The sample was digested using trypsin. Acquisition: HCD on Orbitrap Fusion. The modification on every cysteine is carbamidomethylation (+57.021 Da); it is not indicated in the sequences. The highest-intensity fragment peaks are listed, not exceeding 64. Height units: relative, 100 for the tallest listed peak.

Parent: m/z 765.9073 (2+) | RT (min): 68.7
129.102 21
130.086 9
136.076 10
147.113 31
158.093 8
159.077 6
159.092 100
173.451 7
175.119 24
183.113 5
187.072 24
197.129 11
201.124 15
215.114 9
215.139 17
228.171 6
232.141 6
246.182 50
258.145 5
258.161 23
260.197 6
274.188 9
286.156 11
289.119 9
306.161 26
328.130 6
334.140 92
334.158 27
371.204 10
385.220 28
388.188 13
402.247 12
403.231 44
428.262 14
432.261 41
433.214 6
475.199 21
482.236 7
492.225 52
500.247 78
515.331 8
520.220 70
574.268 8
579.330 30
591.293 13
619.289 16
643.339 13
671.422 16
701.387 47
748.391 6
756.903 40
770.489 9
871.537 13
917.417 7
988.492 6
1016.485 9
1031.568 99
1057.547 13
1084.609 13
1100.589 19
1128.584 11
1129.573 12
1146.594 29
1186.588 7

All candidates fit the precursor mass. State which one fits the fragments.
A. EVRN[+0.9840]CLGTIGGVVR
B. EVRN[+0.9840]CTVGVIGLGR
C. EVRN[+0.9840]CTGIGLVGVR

Answer: B (EVRN[+0.9840]CTVGVIGLGR). Matching b and y ions: 8 for A, 16 for B and 9 for C.

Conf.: 0.99
Fragment ions: 175.119 (y1); 232.141 (y2); 402.247 (y4); 515.331 (y5); 671.422 (y7); 770.489 (y8); 871.537 (y9); 1031.568 (y10); 1146.594 (y11); 701.387 (y13 2+); 385.220 (b3); 500.247 (b4); 917.417 (b8); 1016.485 (b9); 1129.573 (b10); 1186.588 (b11); 158.093 (y1-NH3); 215.114 (y2-NH3); 1128.584 (y11-H2O); 643.339 (y12-NH3 2+); 482.236 (b4-H2O); 201.124 (a2); 988.492 (a9); 756.903 (parent-H2O 2+); 258.145 (int TVG); 371.204 (int VRN[+0.9840])